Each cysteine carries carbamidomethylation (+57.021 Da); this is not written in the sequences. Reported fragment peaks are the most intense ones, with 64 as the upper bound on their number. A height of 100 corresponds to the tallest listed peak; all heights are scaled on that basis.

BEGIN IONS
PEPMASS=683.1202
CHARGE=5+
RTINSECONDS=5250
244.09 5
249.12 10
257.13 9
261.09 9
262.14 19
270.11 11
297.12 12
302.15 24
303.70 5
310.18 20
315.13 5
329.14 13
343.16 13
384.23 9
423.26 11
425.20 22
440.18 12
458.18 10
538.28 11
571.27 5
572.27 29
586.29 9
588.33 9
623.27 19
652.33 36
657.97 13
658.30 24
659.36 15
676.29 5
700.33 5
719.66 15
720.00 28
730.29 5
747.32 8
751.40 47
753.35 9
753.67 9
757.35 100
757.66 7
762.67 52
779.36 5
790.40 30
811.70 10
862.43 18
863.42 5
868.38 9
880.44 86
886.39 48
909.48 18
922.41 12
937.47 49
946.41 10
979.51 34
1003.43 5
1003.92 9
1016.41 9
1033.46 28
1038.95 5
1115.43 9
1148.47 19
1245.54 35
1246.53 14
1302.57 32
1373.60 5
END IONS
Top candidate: RGVAFGAMFPHSTDTMHQANEFVEVNDLYK
Match probability: 99%
PTMs: none
Theoretical neutral mass: 3410.5812 Da
Precursor error: -4.9 ppm
Intensity explained: 53%
Bonds covered: 17 of 29
Protein: Dipeptidase PepV (pepV, A0AAX1K3M4)
Protein positions: 425-454
Organism: Streptococcus mutans
Observed mass: 3410.565 Da
Assigned peaks: 310.18: y_2+ | 423.26: y_3+ | 538.28: y_4+ | 652.33: y_5+ | 751.40: y_6+ | 880.44: y_7+ | 979.51: y_8+ | 384.23: b_4+ | 588.33: b_6+ | 659.36: b_7+ | 790.40: b_8+ | 937.47: b_9+ | 586.29: b_11++ | 922.41: b_17++ | 657.97: b_18+++ | 719.66: b_20+++ | 762.67: b_21+++ | 811.70: b_22+++ | 862.43: y_7-H2O+ | 863.42: y_7-NH3+ | 779.36: b_15-H2O++ | 909.48: a_9+ | 244.09: NE internal | 297.12: ANE-H2O internal | 315.13: ANE internal | 329.14: VND internal | 343.16: EVN internal | 458.18: EVND internal | 658.30: b_18+++ M+1 | 720.00: b_20+++ M+1

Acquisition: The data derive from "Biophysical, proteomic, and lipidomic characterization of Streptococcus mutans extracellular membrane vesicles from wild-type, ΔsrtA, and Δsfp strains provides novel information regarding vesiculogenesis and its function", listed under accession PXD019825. The sample comes from Streptococcus mutans serotype C. Recorded for this sample: material: cytoplasmic membrane; medium: Terleckyj defined medium; genotype: srtA deletion. Digestion of the proteins employed trypsin. Instrument used: Q Exactive HF.